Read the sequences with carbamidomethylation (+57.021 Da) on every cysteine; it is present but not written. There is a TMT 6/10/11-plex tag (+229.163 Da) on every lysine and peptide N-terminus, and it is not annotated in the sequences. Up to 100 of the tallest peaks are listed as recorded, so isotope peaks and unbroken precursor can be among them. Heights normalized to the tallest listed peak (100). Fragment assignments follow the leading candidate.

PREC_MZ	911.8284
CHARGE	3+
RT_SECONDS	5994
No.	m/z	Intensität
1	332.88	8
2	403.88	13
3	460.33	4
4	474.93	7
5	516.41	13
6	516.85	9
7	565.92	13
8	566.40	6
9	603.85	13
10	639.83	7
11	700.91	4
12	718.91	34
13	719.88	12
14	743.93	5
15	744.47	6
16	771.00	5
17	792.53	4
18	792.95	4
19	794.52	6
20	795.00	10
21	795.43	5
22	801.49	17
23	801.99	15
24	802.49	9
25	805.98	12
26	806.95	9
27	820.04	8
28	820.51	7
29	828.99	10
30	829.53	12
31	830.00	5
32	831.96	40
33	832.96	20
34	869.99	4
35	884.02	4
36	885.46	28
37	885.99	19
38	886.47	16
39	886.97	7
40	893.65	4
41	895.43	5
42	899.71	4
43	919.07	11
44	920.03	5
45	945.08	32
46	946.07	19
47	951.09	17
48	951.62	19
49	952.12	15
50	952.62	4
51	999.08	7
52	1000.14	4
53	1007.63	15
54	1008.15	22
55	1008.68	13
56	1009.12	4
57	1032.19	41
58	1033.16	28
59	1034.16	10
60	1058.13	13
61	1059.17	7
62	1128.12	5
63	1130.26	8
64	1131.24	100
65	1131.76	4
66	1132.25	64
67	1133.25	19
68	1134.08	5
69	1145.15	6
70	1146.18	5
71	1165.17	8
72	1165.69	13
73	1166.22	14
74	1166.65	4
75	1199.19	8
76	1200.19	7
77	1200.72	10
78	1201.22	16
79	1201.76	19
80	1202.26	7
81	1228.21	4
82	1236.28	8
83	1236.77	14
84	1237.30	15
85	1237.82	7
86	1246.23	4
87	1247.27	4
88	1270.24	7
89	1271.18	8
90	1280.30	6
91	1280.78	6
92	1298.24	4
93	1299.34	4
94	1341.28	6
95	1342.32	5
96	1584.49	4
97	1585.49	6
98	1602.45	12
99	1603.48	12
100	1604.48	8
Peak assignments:
332.88 → y3 +ASR
403.88 → y4 +A
474.93 → y5 +A
603.85 → y6 +E
718.91 → y7 +D
831.96 → y8 +I
945.08 → y9 +L
1058.13 → y10 +I
1145.15 → y11 +S
1246.23 → y12 +T
1602.45 → y16
801.49 → y16^2
805.98 → b5
919.07 → b6 +L
1032.19 → b7 +I
1131.24 → b8 +V
795.00 → b13^2
951.62 → b16^2 +SIL
1008.15 → b17^2 +I
1165.69 → b20^2 +DEA
1201.22 → b21^2 +A
1236.77 → b22^2 +A
700.91 → y7-H2O
1584.49 → y16-H2O
719.88 → y7 M+1
832.96 → y8 M+1
920.03 → b6 M+1
946.07 → y9 M+1
1033.16 → b7 M+1
1059.17 → y10 M+1
1146.18 → y11 M+1
1603.48 → y16 M+1
Interpretation: GYN(+0.98)QILIVPMGATSILIDEAAASR
How sure: toss-up
Also possible: GYNQ(+0.98)ILIVPMGATSILIDEAAASR [long shot]
Positional isomers that this scan does not fully resolve.
Species: Homo sapiens; Precursor neutral mass: 2732.463 Da

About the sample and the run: Organism(s): Homo sapiens. The sample: material: lens capsule; fraction: 29% acetonitrile elution step. The digesting enzyme was trypsin. The instrument was Orbitrap Fusion, and the fragmentation method was CID. Fragment m/z values are accurate only to about 0.5.